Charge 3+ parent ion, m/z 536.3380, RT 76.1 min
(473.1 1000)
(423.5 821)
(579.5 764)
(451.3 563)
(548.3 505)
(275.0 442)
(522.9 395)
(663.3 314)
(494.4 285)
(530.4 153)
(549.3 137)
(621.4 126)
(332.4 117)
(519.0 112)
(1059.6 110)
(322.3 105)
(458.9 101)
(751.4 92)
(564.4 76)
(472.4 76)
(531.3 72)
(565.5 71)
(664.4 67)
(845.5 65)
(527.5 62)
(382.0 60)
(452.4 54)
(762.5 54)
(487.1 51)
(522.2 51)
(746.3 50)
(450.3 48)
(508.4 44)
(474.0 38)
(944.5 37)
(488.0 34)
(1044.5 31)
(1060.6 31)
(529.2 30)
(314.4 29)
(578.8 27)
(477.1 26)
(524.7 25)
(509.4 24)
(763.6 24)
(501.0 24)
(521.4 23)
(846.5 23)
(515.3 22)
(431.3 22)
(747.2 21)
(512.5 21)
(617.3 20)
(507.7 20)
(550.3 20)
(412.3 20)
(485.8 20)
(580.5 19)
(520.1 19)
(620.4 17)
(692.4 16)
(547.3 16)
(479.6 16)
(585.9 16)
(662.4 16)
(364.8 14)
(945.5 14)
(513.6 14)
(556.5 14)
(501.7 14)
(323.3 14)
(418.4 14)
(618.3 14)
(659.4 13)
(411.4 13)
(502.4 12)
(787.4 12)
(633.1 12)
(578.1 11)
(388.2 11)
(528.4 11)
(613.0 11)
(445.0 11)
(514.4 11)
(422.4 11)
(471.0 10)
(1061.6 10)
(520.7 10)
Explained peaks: 451.3 (y1) | 548.3 (y2) | 275.0 (y2++) | 663.3 (y3) | 332.4 (y3++) | 762.5 (y4) | 431.3 (y5++) | 746.3 (b4) | 845.5 (b5) | 423.5 (b5++) | 944.5 (b6) | 473.1 (b6++) | 1059.6 (b7) | 578.8 (b8++) | 452.4 (y1 isotope) | 549.3 (y2 isotope) | 664.4 (y3 isotope) | 747.2 (b4 isotope) | 763.6 (y4 isotope) | 846.5 (b5 isotope) | 945.5 (b6 isotope) | 1060.6 (b7 isotope)
Candidate sequences:
* (tmtpro)-IISQVVDPK(tmtpro)	almost certain, 99%
PTMs: a TMTpro tag on the N-terminus and a TMTpro tag on K9; Chemical formula: C61[13C]14H129N13[15N]4O20; Precursor error: -1.8 ppm; Explained intensity: 56%; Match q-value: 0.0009; Observed mass: 1605.992 Da

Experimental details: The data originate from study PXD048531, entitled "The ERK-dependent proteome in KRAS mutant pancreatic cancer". Taxon: Homo sapiens. Recorded for this sample: material: cultured cells; health: pancreatic ductal adenocarcinoma (KRAS mutant); extract: total peptides (global proteome); multiplexed conditions: SCH772984 1 uM vs vehicle (DMSO), 1 h and 24 h; fraction: 15. Digestion of the proteins employed trypsin. Spectra were recorded on Orbitrap Fusion Lumos using CID fragmentation. Fragments were measured at unit resolution, so match them within 0.5 m/z.